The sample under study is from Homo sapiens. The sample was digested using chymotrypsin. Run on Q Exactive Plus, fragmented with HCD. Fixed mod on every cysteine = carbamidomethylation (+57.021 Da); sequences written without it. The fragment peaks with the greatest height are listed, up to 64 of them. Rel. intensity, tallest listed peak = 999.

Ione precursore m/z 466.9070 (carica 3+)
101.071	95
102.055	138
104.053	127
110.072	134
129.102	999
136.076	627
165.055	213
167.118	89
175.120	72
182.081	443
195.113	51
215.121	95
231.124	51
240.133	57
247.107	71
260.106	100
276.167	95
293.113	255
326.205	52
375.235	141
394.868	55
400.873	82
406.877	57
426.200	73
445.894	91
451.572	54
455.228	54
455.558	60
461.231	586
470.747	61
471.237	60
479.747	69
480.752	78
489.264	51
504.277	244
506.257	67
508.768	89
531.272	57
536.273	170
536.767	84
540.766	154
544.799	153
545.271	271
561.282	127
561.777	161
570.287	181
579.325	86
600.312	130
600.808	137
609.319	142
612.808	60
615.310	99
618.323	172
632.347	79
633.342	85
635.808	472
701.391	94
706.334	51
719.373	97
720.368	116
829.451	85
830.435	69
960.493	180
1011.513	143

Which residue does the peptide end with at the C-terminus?
Y = tyrosine.

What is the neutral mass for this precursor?
By the relation M = (m/z − 1.00728) × 3, M is 1397.699 Da.

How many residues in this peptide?
11 residues.

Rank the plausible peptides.
KMQSERLSKEY
Probability: 0.99
Runners-up: n/a

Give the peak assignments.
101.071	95 immonium Q
102.055	138 immonium E
104.053	127 immonium M
110.072	134 n/a
129.102	999 n/a
136.076	627 immonium Y
165.055	213 n/a
167.118	89 n/a
175.120	72 n/a
182.081	443 y1
195.113	51 n/a
215.121	95 n/a
231.124	51 n/a
240.133	57 n/a
247.107	71 n/a
260.106	100 int(MQ)
276.167	95 n/a
293.113	255 y2-H2O
326.205	52 n/a
375.235	141 n/a
394.868	55 n/a
400.873	82 n/a
406.877	57 n/a
426.200	73 n/a
445.894	91 n/a
451.572	54 n/a
455.228	54 n/a
455.558	60 n/a
461.231	586 precursor-NH3^3
470.747	61 n/a
471.237	60 n/a
479.747	69 n/a
480.752	78 b8^2
489.264	51 n/a
504.277	244 n/a
506.257	67 y8^2
508.768	89 n/a
531.272	57 n/a
536.273	170 n/a
536.767	84 n/a
540.766	154 n/a
544.799	153 b9^2
545.271	271 n/a
561.282	127 y9-H2O^2
561.777	161 y9-NH3^2
570.287	181 y9^2
579.325	86 n/a
600.312	130 b10-H2O^2
600.808	137 b10-NH3^2
609.319	142 b10^2
612.808	60 n/a
615.310	99 n/a
618.323	172 n/a
632.347	79 n/a
633.342	85 n/a
635.808	472 y10^2
701.391	94 n/a
706.334	51 n/a
719.373	97 n/a
720.368	116 n/a
829.451	85 n/a
830.435	69 n/a
960.493	180 b8
1011.513	143 y8

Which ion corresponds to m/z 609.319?
m/z 609.319 = b10^2; the first 10 residues (KMQSERLSKE), charge 2+.

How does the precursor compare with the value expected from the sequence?
The error is +1.3 ppm relative to the theoretical m/z of 466.9064.

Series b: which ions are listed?
b8, b9 and b10.

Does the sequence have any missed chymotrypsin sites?
Missed cleavage count: 1; located after L7.